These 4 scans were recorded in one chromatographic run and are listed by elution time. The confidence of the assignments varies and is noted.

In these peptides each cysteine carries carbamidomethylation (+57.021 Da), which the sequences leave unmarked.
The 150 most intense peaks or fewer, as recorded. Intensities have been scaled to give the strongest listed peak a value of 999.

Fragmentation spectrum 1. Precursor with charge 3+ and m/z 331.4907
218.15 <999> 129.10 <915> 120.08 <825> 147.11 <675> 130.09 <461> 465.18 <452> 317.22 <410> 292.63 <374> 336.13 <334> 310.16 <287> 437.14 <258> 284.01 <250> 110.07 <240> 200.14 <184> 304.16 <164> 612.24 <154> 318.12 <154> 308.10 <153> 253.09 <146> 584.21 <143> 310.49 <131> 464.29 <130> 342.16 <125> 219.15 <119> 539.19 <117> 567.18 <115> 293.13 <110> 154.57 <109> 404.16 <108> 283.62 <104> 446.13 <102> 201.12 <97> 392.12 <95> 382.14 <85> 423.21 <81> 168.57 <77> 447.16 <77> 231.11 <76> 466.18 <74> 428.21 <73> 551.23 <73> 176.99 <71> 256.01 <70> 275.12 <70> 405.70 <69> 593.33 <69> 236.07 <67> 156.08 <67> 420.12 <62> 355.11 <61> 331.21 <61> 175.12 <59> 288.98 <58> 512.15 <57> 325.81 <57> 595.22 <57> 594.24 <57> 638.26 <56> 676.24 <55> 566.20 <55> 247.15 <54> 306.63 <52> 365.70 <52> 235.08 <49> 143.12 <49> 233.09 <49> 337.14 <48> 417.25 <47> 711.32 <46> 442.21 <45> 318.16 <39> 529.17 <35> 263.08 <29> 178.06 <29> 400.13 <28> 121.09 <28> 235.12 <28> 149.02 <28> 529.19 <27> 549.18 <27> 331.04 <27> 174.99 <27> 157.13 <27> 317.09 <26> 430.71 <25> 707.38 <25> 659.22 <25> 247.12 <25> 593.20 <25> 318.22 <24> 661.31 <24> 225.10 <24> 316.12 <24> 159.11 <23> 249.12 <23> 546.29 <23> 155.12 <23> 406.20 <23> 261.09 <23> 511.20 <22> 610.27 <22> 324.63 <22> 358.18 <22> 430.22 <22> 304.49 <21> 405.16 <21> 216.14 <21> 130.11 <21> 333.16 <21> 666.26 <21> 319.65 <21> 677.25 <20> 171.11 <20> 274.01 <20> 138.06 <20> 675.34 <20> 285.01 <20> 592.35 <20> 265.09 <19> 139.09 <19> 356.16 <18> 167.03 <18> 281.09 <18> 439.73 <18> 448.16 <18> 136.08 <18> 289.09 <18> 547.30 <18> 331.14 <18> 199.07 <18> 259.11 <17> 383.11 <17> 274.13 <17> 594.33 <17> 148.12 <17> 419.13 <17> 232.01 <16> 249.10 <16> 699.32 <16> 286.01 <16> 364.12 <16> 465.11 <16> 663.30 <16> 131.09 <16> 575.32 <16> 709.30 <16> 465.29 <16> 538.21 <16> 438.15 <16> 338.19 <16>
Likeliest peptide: M(ox)DHEFVAK 0.99
Share of listed intensity explained: 56%
Interpreted peaks: y1 at 147.11 | y2 at 218.15 | y3 at 317.22 | y3++ at 159.11 | y4 at 464.29 | y5 at 593.33 | y6++ at 365.70 | y7++ at 423.21 | b3 at 400.13 | b4 at 529.17 | b4++ at 265.09 | b5 at 676.24 | y1-H2O at 129.10 | y1-NH3 at 130.09 | y2-H2O at 200.14 | y2-NH3 at 201.12 | y5-H2O at 575.32 | b2-CH4SO at 199.07 | b3-CH4SO at 336.13 | b4-CH4SO at 465.18 | b5-CH4SO at 612.24 | b6-CH4SO at 711.32 | parent-CH4SO+++ at 310.16 | parent-NH3+++ at 325.81 | internal DHE at 382.14 | imm H at 110.07 | imm F at 120.08 | imm F isotope at 121.09 | y1-H2O isotope at 130.11 | y1-NH3 isotope at 131.09 | y1 isotope at 148.12 | y2 isotope at 219.15 | parent-CH4SO+++ isotope at 310.49 | y3 isotope at 318.22 | b3-CH4SO isotope at 337.14 | b4-CH4SO isotope at 466.18 | y5 isotope at 594.33 | b5 isotope at 677.25

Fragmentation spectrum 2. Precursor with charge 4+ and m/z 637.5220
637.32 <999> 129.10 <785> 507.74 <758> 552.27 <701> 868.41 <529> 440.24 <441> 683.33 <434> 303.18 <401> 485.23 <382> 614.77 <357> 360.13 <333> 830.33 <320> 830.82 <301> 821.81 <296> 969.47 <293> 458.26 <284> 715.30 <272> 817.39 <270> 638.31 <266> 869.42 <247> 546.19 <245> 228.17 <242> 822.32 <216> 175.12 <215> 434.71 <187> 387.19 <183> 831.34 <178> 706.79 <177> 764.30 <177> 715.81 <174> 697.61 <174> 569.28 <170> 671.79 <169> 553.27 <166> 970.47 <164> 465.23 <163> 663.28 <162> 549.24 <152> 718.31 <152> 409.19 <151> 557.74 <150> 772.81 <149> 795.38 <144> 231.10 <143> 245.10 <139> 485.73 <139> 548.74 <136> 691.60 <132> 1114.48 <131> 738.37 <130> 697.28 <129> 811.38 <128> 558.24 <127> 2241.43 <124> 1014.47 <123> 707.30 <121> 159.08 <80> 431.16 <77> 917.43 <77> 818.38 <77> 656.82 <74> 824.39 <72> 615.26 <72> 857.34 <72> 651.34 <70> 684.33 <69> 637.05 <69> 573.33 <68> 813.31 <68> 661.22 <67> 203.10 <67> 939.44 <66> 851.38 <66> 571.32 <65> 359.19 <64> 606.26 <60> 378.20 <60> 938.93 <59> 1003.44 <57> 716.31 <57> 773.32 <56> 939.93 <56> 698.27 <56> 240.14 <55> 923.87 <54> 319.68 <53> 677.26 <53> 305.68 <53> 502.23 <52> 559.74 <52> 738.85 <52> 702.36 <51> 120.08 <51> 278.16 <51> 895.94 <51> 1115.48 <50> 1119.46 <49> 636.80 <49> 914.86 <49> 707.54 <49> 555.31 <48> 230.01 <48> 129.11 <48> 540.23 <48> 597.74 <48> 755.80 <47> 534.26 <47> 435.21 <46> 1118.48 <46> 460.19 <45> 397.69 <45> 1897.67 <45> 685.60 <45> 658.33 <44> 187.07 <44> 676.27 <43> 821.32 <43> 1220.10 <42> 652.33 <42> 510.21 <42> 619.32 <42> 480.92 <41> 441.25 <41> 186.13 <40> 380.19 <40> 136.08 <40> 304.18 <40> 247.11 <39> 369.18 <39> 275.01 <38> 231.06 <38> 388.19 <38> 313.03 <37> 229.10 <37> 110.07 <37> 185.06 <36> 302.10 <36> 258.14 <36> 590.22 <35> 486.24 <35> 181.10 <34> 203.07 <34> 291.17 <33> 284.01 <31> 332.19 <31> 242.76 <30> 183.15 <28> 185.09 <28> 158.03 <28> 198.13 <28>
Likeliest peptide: VKTEPMDADDSN(deam)NCTGQNEHQR 0.55; VKTEPMDADDSNN(deam)CTGQNEHQR 0.40
Interpreted peaks (top candidate): y1 at 175.12 | y2 at 303.18 | y3 at 440.24 | y4 at 569.28 | y5 at 683.33 | y6 at 811.38 | y7 at 868.41 | y7++ at 434.71 | y8 at 969.47 | y8++ at 485.23 | y18+++ at 697.28 | b2 at 228.17 | b4 at 458.26 | b5 at 555.31 | b5++ at 278.16 | y6-NH3++ at 397.69 | y7-NH3 at 851.38 | b15-H2O++ at 831.34 | b17-H2O++ at 923.87 | internal DAD at 302.10 | internal KTE at 359.19 | imm H at 110.07 | y2 isotope at 304.18 | y7++ isotope at 435.21 | y3 isotope at 441.25 | y8++ isotope at 485.73 | y8++ 2nd isotope at 486.24 | y5 isotope at 684.33 | y18+++ isotope at 697.61 | y7 isotope at 869.42 | y8 isotope at 970.47
Looks chimeric with: GTVM(ox)VGKPSSHSQYTSSGSVSSSGSK (4+, m/z 637.06): b2 at 159.08 | b3 at 258.14 | y3 at 291.17 | y4 at 378.20 | y5 at 465.23 | y6 at 552.27 | y7 at 651.34 | y8 at 738.37

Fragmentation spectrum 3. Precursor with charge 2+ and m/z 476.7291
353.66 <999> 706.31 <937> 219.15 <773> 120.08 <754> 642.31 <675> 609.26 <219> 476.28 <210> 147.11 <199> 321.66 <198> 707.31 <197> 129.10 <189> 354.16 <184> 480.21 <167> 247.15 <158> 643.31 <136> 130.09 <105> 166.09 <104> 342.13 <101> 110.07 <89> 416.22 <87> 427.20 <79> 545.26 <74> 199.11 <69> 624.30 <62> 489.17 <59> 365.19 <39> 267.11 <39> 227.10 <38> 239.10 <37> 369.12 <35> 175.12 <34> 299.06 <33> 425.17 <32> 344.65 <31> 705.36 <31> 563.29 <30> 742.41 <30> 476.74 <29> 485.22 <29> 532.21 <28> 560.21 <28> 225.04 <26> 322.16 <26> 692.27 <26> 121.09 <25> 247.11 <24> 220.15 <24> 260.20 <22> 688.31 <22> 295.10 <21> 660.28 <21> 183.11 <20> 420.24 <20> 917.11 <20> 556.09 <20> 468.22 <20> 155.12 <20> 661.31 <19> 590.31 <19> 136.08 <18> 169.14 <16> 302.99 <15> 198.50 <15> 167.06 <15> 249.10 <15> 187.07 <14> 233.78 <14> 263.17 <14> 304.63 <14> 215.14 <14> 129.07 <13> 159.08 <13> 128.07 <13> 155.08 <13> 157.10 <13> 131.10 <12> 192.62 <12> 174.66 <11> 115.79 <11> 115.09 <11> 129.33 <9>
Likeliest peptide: VFPEDM(ox)AK 0.99
Share of listed intensity explained: 82%
Interpreted peaks: y1 at 147.11 | y3 at 365.19 | y4 at 480.21 | y5 at 609.26 | y6 at 706.31 | y6++ at 353.66 | y7++ at 427.20 | b2 at 247.15 | y1-H2O at 129.10 | y1-NH3 at 130.09 | y4-CH4SO at 416.22 | y5-CH4SO at 545.26 | y6-CH4SO at 642.31 | y6-H2O at 688.31 | y6-CH4SO++ at 321.66 | y6-H2O++ at 344.65 | a2 at 219.15 | parent-NH3++ at 468.22 | internal PE-CO at 199.11 | internal PE at 227.10 | internal PED at 342.13 | internal PEDM(ox) at 489.17 | internal PEDM(ox)A at 560.21 | imm F at 120.08 | imm F isotope at 121.09 | a2 isotope at 220.15 | y6-CH4SO++ isotope at 322.16 | y6++ isotope at 354.16 | y6-CH4SO isotope at 643.31 | y6 isotope at 707.31

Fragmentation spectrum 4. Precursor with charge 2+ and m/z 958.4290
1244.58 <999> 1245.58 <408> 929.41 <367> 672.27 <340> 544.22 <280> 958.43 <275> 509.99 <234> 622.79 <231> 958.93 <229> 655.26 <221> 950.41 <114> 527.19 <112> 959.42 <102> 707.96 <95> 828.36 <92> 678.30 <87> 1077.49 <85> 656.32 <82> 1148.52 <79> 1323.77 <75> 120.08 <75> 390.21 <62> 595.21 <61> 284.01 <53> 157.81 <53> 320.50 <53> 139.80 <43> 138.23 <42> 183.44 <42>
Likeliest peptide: (pyro)-QGFNNQPAFTGDEHGSAR 0.90
Share of listed intensity explained: 77%
Interpreted peaks: y4 at 390.21 | y6 at 656.32 | y8 at 828.36 | y9 at 929.41 | y12 at 1244.58 | y12++ at 622.79 | b5 at 544.22 | b6 at 672.27 | y13-NH3++ at 678.30 | b5-NH3 at 527.19 | b6-NH3 at 655.26 | parent++ at 958.43 | imm F at 120.08 | parent++ isotope at 958.93 | y12 isotope at 1245.58

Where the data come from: The sample was prepared from Homo sapiens. Proteins were proteolysed with trypsin. Method used for fragmentation: HCD.